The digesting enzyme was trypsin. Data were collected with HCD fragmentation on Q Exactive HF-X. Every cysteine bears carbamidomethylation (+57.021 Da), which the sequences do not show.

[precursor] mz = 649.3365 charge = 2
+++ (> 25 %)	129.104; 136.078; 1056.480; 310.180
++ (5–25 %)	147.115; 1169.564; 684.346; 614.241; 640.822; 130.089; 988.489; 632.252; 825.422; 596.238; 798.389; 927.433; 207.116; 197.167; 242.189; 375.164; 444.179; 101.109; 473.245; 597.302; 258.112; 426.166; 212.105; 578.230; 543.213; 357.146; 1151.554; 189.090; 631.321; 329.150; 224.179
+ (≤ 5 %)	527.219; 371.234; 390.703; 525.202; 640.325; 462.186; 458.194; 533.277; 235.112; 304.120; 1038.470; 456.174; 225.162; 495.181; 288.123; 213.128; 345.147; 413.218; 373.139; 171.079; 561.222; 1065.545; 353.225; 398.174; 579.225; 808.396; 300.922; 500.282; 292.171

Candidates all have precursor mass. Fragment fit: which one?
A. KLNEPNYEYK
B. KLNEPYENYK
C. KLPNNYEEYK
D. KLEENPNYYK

Answer: D
The b and y ions that match come to 7 for A, 7 for B, 7 for C and 13 for D.

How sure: 0.99
Interpreted peaks: 129.104: y1-H2O+ | 136.078: imm(Y) | 1056.480: y8+ | 310.180: y2+ | 147.115: y1+ | 1169.564: y9+ | 684.346: y5+ | 640.822: prec-NH3++ | 130.089: y1-NH3+ | 988.489: b8+ | 825.422: b7+ | 798.389: y6+ | 927.433: y7+ | 242.189: b2+ | 101.109: a1+ | 473.245: y3+ | 597.302: b5-NH3+ | 212.105: int(NP) | 1151.554: b9+ | 224.179: b2-H2O+ | 371.234: b3+ | 640.325: prec-H2O++ | 1038.470: y8-H2O+ | 225.162: b2-NH3+ | 413.218: b7++ | 373.139: int(EEN) | 353.225: b3-H2O+ | 808.396: b7-NH3+ | 500.282: b4+ | 292.171: y2-H2O+